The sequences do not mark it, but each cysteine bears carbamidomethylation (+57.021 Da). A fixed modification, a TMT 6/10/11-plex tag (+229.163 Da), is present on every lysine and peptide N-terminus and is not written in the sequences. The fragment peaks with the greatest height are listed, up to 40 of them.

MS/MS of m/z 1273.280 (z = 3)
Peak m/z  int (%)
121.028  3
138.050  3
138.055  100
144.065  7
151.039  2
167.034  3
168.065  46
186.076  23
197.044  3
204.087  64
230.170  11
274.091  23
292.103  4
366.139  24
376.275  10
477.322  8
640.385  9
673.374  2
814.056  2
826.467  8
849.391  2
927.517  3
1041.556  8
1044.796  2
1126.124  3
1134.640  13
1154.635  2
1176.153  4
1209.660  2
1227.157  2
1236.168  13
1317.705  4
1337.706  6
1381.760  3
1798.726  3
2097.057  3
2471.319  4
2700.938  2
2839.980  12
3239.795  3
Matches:
#1 LN(HexNAc3Hex4NeuAc1)DTTLQVLNTWYTK isolated at M+1 | 90%
Formula: C157[13C]8H264N26[15N]2O73
Monoisotopic mass: 3815.8016 Da
Matched intensity: 87%
Backbone bonds with an ion: 9 of 14
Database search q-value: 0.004
Protein: Olfactomedin-4 (OLFM4, Q6UX06)
Position in protein: 410-424
Organism: Homo sapiens
Stretches of unproven order: L1-T4, T5-L6, Q7-V8
Fragment matches: HexNAc fragment oxonium (138.055) | HexNAc fragment oxonium (144.065) | HexNAc-2H2O oxonium (168.065) | HexNAc-H2O oxonium (186.076) | HexNAc oxonium (204.087) | tag ion (230.170) | NeuAc-H2O oxonium (274.091) | NeuAc oxonium (292.103) | HexHexNAc oxonium (366.139) | y(1) (376.275) | y(2) (477.322) | y(3) (640.385) | b(4) (673.374) | y(4) (826.467) | y(5) (927.517) | y(6) (1041.556) | Y0++ (1134.640) | y(7) (1154.635) | Y1++ (1236.168) | Y2++ (1337.706) | y(9) (1381.760) | Y1 (2471.319)

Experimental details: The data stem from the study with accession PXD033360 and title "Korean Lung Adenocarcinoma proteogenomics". Organism: Homo sapiens. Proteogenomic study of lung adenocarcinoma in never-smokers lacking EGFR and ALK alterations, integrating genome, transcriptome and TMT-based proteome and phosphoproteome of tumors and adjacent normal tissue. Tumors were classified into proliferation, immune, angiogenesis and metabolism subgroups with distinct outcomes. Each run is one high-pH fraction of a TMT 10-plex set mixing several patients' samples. Sample conditions: material: lung tissue; clinical group: never-smoker lung adenocarcinoma without EGFR or ALK alteration; extract: tryptic peptides, high-pH reversed-phase fraction, global proteome; fraction: 12. The sample was digested using trypsin. Data were collected with HCD fragmentation on Q Exactive.